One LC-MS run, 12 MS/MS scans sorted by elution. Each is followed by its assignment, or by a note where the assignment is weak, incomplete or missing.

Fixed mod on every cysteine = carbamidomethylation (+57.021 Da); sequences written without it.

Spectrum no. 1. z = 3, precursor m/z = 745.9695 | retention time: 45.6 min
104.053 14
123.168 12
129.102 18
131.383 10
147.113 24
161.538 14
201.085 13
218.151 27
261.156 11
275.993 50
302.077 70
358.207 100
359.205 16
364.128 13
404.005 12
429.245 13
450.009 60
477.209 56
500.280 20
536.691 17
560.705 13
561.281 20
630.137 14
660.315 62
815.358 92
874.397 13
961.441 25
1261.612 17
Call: ENGPSNDQDDAMSDVCAAPNK selected as M+1 [85%]
Residues the ladder does not order: E1-M12, D14-V15
Annotated peaks: 104.05 is immonium M, 129.10 is y1-H2O, 147.11 is y1, 261.16 is y2, 358.21 is y3, 429.25 is y4, 500.28 is y5, 660.32 is y6, 874.40 is y8, 961.44 is y9

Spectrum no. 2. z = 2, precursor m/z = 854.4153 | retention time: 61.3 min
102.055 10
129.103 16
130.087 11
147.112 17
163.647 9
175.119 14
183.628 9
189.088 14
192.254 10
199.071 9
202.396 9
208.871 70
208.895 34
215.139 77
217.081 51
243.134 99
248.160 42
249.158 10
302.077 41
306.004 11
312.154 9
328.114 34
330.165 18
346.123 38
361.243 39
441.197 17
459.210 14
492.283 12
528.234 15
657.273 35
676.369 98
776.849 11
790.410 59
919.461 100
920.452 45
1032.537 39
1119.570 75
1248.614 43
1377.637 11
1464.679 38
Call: LESEESIENPSMITK selected as M+1 [99%]
Residues the ladder does not order: L1-E2, P10-S11
Annotated peaks: 102.06 is immonium E, 129.10 is y1-H2O, 130.09 is y1-NH3, 147.11 is y1, 189.09 is ES-CO internal, 199.07 is ES-H2O internal, 215.14 is a2, 217.08 is ES internal, 243.13 is b2, 248.16 is y2, 312.15 is b3-H2O, 328.11 is ESE-H2O internal, 330.17 is b3, 346.12 is ESE internal, 361.24 is y3, 441.20 is b4-H2O, 459.21 is b4, 492.28 is y4, 657.27 is b6-H2O, 676.37 is y6, 790.41 is y7, 919.46 is y8, 1032.54 is y9, 1119.57 is y10, 1248.61 is y11, 1464.68 is y13

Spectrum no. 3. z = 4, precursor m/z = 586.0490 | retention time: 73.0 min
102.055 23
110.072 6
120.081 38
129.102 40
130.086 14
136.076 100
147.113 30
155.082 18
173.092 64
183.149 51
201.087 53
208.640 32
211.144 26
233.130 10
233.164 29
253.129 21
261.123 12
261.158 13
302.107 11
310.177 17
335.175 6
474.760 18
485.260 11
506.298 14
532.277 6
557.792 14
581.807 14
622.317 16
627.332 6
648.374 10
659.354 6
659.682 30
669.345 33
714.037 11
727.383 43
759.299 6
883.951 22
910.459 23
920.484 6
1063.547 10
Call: AEYPIFDKVDVN[Deamidated]GDKAAPVYK selected as M+1 [90%]
Residues the ladder does not order: A1-E2, F6-V9, V11-N12, G13-K15, P18-V19
Annotated peaks: 102.06 is immonium E, 120.08 is immonium F, 129.10 is y1-H2O, 130.09 is y1-NH3, 136.08 is immonium Y, 147.11 is y1, 173.09 is a2, 183.15 is PI-CO internal, 201.09 is b2, 211.14 is PI internal, 233.13 is YP-CO internal, 233.16 is IF-CO internal, 261.12 is YP internal, 261.16 is IF internal, 310.18 is y2, 474.76 is y9 2+, 506.30 is y4, 532.28 is b9 2+, 581.81 is y11 2+, 627.33 is y17 3+, 648.37 is y6, 659.68 is y18 3+, 714.04 is y19 3+, 883.95 is y16 2+, 1063.55 is b9

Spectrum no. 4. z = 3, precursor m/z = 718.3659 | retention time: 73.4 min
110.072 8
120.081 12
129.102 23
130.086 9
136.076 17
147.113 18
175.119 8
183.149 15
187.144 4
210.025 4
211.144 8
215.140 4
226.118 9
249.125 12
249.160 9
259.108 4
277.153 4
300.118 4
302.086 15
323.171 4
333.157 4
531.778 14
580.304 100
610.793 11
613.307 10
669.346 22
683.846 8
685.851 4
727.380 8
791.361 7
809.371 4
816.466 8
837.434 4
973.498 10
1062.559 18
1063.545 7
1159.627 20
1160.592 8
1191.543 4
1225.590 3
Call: LYSQSETLAPPQYEGEIVK selected as M+1 [90%]
Residues the ladder does not order: L1-Y2, S3-T7, L8-A9, P11-Q12, Y13-V18
Annotated peaks: 129.10 is y1-H2O, 130.09 is y1-NH3, 136.08 is immonium Y, 147.11 is y1, 187.14 is TL-CO internal, 215.14 is TL internal, 226.12 is PQ internal, 249.16 is a2, 277.15 is b2, 323.17 is PPQ internal, 531.78 is y9 2+, 580.30 is y10 2+, 791.36 is b7-H2O, 809.37 is b7, 837.43 is y7, 1062.56 is y9

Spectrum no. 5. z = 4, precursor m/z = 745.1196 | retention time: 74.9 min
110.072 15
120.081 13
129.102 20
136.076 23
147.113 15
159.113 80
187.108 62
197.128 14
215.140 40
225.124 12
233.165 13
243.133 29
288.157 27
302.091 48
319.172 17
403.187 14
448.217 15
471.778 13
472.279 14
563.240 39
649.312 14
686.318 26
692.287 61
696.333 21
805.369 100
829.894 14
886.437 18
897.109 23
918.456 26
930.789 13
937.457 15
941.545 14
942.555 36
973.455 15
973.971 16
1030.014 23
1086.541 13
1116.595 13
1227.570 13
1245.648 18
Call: SVTPLVKPHNFM[Oxidation]HPDDNLILEDESGR selected as M+1 [85%]
Residues the ladder does not order: S1-V2, P4-N17, S24-R26
Annotated peaks: 110.07 is immonium H, 120.08 is immonium F, 159.11 is a2, 187.11 is b2, 215.14 is LE-CO internal, 225.12 is LE-H2O internal, 243.13 is LE internal, 288.16 is b3, 319.17 is y3, 403.19 is y7 2+, 448.22 is y4, 471.78 is b9-NH3 2+, 472.28 is b9-NH3 2+ 13C, 563.24 is y5, 649.31 is b17 3+, 692.29 is y6, 805.37 is y7, 897.11 is y23 3+, 918.46 is y8, 930.79 is y24 3+, 941.55 is b9-H2O, 942.56 is b9-NH3, 973.46 is b17 2+, 1030.01 is b18 2+, 1086.54 is b19 2+

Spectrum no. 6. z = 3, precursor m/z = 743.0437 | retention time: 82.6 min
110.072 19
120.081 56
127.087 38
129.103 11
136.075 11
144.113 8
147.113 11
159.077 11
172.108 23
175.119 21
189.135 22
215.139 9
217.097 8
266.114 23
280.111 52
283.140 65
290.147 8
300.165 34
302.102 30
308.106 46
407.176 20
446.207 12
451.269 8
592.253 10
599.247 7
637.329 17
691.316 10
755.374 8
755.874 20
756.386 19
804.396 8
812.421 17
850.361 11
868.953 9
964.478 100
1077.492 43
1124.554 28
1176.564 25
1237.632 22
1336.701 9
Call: [Carbamyl]-KQPNDGAHVLSAESLADLYR [40%]
Annotated peaks: 110.07 is immonium H, 136.08 is immonium Y, 144.11 is a1, 159.08 is SA internal, 172.11 is b1, 175.12 is y1, 283.14 is b2-NH3, 300.17 is b2, 446.21 is b8 2+, 451.27 is y3, 637.33 is y5, 964.48 is y18 2+, 1124.55 is y10, 1237.63 is y11, 1336.70 is y12

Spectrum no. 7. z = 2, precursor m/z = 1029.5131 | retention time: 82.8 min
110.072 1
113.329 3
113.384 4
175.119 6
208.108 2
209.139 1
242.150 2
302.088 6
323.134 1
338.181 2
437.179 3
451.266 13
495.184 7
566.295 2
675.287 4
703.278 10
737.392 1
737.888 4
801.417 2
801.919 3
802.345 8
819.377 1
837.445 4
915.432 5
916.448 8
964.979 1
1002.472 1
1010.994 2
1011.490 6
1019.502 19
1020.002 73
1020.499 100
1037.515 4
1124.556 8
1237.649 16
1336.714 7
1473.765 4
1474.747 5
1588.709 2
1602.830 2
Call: QPNDGAHVLSAESLADLYR selected as M+2 [99%]
Residues the ladder does not order: Q1-D4, G5-A6, A11-E12, S13-A15
Annotated peaks: 110.07 is immonium H, 175.12 is y1, 208.11 is b2-H2O, 323.13 is b3-NH3, 338.18 is y2, 437.18 is b4-H2O, 451.27 is y3, 495.18 is b5-NH3, 566.30 is y4, 703.28 is b7-NH3, 737.39 is y13 2+, 737.89 is y13 2+ 13C, 801.42 is y15 2+, 801.92 is y15 2+ 13C, 802.35 is b8-NH3, 819.38 is b8, 837.45 is y7, 915.43 is b9-NH3, 1002.47 is b10-NH3, 1019.50 is b10, 1020.00 is prec-NH3 2+, 1020.50 is y9-NH3, 1037.52 is y9, 1124.56 is y10, 1237.65 is y11, 1336.71 is y12, 1473.77 is y13, 1588.71 is b16-NH3

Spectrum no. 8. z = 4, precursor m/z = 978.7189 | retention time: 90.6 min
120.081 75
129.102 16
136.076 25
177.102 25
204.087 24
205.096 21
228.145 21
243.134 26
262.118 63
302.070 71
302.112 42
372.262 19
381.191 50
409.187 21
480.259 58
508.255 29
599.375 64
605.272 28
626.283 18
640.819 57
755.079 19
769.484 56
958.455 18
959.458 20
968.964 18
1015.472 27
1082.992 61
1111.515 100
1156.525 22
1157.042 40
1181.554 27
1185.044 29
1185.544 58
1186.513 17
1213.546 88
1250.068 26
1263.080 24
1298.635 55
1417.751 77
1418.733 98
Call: ARPLFEDEGPSVIEFPGDCTICVNTSDDTLSNPKK selected as M+3 [60%]
Annotated peaks: 120.08 is immonium F, 129.10 is y1-H2O, 228.15 is b2, 372.26 is y3, 508.26 is b9 2+, 640.82 is b12-H2O 2+, 958.46 is b8, 959.46 is b8 13C, 1015.47 is b9, 1111.52 is y20 2+, 1157.04 is b21-H2O 2+, 1181.55 is b11-H2O, 1185.04 is y21 2+, 1185.54 is y21 2+ 13C, 1298.64 is b12, 1418.73 is y13

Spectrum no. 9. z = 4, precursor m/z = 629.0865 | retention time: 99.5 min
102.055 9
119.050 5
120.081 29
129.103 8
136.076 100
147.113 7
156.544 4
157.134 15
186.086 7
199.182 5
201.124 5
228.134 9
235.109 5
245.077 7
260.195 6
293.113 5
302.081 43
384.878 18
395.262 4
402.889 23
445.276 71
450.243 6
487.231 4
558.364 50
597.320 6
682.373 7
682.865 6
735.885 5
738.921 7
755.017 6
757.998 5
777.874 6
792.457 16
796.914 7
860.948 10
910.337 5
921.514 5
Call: KKGIEVLYM[Oxidation]VDAIDEYAIGQLK selected as M+1 [90%]
Residues the ladder does not order: G3-A12, Y16-A17, G19-Q20
Annotated peaks: 102.06 is immonium E, 129.10 is b2 2+, 136.08 is immonium Y, 147.11 is y1, 186.09 is GQ internal, 235.11 is YA internal, 245.08 is DE internal, 260.20 is y2, 293.11 is EY internal, 445.28 is y4, 558.36 is y5, 682.37 is b12 2+, 738.92 is b13 2+, 792.46 is y7, 860.95 is b15 2+, 921.51 is y8

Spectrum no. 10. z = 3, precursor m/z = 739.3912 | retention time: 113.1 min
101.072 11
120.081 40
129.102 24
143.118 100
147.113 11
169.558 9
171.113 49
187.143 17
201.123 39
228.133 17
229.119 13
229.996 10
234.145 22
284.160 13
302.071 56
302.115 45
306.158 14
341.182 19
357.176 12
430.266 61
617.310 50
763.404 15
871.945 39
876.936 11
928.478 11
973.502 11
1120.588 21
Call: GLSTLFANAGLDKYWFPVSK selected as M+2 [90%]
Residues the ladder does not order: G1-L2, S3-T4, F6-Y14, W15-F16, P17-V18
Annotated peaks: 120.08 is immonium F, 129.10 is y1-H2O, 143.12 is a2, 147.11 is y1, 171.11 is b2, 201.12 is LS internal, 229.12 is LD internal, 234.15 is y2, 284.16 is PVS internal, 341.18 is b4-H2O, 357.18 is AGLD internal, 430.27 is y4, 763.40 is y6, 871.95 is y15 2+, 928.48 is y16 2+

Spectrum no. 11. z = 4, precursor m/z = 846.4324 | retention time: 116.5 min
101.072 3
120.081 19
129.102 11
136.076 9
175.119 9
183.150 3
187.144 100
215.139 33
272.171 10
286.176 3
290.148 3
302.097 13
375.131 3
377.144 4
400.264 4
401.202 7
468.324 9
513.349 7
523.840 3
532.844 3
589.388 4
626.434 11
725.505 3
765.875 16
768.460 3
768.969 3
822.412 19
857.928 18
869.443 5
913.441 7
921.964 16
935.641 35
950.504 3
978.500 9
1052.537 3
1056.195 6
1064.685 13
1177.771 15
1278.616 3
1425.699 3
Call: FNDIKPIAYSEFLQALCEQTLNIRPEDR selected as M+2 [90%]
Residues the ladder does not order: F1-D3, I4-E11, C17-E26
Annotated peaks: 101.07 is immonium Q, 120.08 is immonium F, 136.08 is immonium Y, 175.12 is y1, 290.15 is y2, 377.14 is b3, 765.88 is y12 2+, 822.41 is y13 2+, 857.93 is y14 2+, 869.44 is b15 2+, 913.44 is y15-NH3 2+, 921.96 is y15 2+, 978.50 is y16 2+, 1278.62 is b11, 1425.70 is b12

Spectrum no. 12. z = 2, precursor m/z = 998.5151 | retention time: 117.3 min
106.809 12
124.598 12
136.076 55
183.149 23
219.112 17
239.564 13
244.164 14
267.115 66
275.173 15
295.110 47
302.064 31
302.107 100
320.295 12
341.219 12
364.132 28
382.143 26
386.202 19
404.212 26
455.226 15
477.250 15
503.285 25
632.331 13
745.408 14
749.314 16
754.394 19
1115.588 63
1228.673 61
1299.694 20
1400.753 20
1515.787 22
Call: YMSVNTAIEQLLEVEQK selected as M+1 [85%]; else YMSVN[Deamidated]TAIEQLLEVEQK [10%]
A deamidated peptide is hard to tell from a heavier isotope of the unmodified one.
Residues the ladder does not order: Y1-M2, V4-N5, E9-L11, Q16-K17
Annotated peaks for the first candidate: 136.08 is immonium Y, 267.12 is a2, 275.17 is y2, 295.11 is b2, 364.13 is b3-H2O, 382.14 is b3, 386.20 is y3-H2O, 404.21 is y3, 503.29 is y4, 632.33 is y5, 745.41 is y6, 749.31 is b7-H2O, 1115.59 is y9, 1228.67 is y10, 1299.69 is y11, 1400.75 is y12

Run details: This one is from Arabidopsis thaliana. Conditions of this sample: strain: Columbia-0; genotype: wild type. Proteins were digested with trypsin. Fragmentation: HCD; instrument: Q Exactive HF.